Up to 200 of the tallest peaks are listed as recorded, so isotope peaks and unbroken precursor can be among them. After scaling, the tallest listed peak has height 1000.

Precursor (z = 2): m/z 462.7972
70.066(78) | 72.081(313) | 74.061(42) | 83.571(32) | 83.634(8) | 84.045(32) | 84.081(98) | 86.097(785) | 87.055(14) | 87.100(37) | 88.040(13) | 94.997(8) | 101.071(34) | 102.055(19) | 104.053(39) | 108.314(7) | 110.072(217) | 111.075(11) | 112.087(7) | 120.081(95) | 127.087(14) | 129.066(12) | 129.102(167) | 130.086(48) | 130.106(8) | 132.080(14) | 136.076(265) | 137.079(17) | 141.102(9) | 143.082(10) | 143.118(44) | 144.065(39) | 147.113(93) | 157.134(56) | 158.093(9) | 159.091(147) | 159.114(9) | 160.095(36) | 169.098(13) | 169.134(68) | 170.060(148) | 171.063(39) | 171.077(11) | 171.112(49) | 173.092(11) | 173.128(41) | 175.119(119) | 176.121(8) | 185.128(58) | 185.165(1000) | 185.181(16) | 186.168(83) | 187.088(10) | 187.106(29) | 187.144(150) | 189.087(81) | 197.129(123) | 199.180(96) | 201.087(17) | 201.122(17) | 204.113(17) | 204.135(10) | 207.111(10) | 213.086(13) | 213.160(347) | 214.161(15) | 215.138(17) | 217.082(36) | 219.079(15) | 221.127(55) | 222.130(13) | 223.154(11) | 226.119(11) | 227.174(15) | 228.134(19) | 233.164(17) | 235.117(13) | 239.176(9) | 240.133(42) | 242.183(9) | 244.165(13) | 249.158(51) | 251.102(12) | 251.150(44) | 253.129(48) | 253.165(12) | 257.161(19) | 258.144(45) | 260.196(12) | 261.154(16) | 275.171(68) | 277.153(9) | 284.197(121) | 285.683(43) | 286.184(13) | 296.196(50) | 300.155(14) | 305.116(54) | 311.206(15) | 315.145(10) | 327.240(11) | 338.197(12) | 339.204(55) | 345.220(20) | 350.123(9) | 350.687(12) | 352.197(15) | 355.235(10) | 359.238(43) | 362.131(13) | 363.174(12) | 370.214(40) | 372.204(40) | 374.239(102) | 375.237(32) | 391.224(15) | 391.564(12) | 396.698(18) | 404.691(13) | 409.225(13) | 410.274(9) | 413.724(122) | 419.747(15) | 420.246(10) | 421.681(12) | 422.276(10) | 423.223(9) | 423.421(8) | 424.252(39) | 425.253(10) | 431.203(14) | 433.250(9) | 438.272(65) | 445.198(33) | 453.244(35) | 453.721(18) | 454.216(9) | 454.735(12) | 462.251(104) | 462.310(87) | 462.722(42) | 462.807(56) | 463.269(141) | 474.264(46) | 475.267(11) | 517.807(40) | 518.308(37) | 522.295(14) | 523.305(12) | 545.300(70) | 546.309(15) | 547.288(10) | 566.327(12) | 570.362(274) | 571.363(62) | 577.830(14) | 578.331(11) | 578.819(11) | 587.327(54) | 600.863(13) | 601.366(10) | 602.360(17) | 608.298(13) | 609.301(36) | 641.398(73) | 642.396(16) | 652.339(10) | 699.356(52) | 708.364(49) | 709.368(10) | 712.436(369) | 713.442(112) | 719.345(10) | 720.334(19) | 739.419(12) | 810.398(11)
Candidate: VIAAPVVQK (prob. 0.99)
Theoretical neutral mass: 923.5804 Da
Precursor mass error: -0.6 ppm
Backbone bonds with an ion: 6 of 8
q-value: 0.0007
From protein: Uncharacterized protein (PSYICH_LOCUS5905, A0A9P0CVG5)
Position in protein: 201-209
Taxon: Psylliodes chrysocephalus
Stretches of unproven order: V1-I2, P5-V6
What each peak is: 147.11: y1 +K; 275.17: y2 +Q; 374.24: y3 +V; 570.36: y5 +PV; 285.68: y5²⁺; 641.40: y6 +A; 712.44: y7 +A; 213.16: b2 +VI; 284.20: b3 +A; 355.24: b4 +A; 129.10: y1-H2O; 130.09: y1-NH3; 257.16: y2-H2O; 258.14: y2-NH3; 185.17: a2; 327.24: a4; 141.10: internal AP-CO; 143.08: internal AA; 157.13: internal IA-CO; 169.10: internal AP; 169.13: internal PV-CO; 185.13: internal IA; 197.13: internal PV; 228.13: internal VQ; 240.13: internal AAP; 296.20: internal PVV; 339.20: internal AAPV; 424.25: internal PVVQ; 70.07: P immonium; 72.08: V immonium; 84.05: Q-NH3 immonium; 84.08: K-NH3 immonium; 86.10: L/I immonium; 101.07: Q immonium; 87.10: L/I immonium 13C; 130.11: y1-H2O 13C; 186.17: a2 13C; 214.16: b2 13C; 286.18: y5²⁺ 13C; 425.25: internal PVVQ 13C; 571.36: y5 13C; 642.40: y6 13C; 713.44: y7 13C
Probably co-isolated: TLHPVVHGGILSR (3+, m/z 462.61): 175.12: y1; 215.14: b2; 352.20: b3; 375.24: y3; 602.36: y6; 739.42: y7

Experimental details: Sampled organism(s): Psylliodes chrysocephalus. Sample conditions: material: whole body, adult females (pool of 4). Digestion enzyme: trypsin. The instrument was Q Exactive, and the fragmentation method was HCD.